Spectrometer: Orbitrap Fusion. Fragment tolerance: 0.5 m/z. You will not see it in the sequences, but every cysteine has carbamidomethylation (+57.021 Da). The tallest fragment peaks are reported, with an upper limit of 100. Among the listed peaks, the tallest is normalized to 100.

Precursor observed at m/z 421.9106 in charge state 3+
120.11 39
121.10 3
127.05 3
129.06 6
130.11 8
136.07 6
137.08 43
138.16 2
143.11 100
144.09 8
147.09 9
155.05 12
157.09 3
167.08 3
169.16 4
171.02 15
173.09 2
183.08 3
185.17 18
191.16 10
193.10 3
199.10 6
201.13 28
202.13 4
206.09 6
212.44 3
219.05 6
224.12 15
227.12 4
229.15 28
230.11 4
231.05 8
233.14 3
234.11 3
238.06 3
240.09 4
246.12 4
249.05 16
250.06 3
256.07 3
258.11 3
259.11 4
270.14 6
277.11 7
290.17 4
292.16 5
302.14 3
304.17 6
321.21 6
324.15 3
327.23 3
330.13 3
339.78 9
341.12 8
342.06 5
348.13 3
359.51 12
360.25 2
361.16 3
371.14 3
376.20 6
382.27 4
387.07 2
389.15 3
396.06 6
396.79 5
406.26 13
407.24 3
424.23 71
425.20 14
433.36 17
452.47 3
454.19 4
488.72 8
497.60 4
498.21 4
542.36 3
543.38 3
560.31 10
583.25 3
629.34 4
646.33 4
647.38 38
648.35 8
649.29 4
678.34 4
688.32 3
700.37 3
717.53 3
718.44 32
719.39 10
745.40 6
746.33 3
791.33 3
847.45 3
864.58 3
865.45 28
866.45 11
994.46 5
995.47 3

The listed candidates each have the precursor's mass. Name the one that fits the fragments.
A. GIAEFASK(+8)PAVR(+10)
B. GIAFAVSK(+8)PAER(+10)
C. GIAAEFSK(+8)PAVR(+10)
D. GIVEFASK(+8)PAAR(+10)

Chosen: D (GIVEFASK(+8)PAAR(+10)). Matching b and y ions: 7 for A, 5 for B, 5 for C and 17 for D.

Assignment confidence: 99%
Identified fragments: 120.11 immonium F | 143.11 a2 | 167.08 y1-H2O | 171.02 b2 | 185.17 y1 | 256.07 y2 | 270.14 b3 | 324.15 y6²⁺ | 327.23 y3 | 406.26 y4-H2O | 424.23 y4 | 425.20 y4 M+1 | 433.36 y8²⁺ | 488.72 y9-H2O²⁺ | 542.36 y5-H2O | 560.31 y5 | 647.38 y6 | 648.35 y6 M+1 | 718.44 y7 | 719.39 y7 M+1 | 865.45 y8 | 866.45 y8 M+1 | 994.46 y9 | 995.47 y9 M+1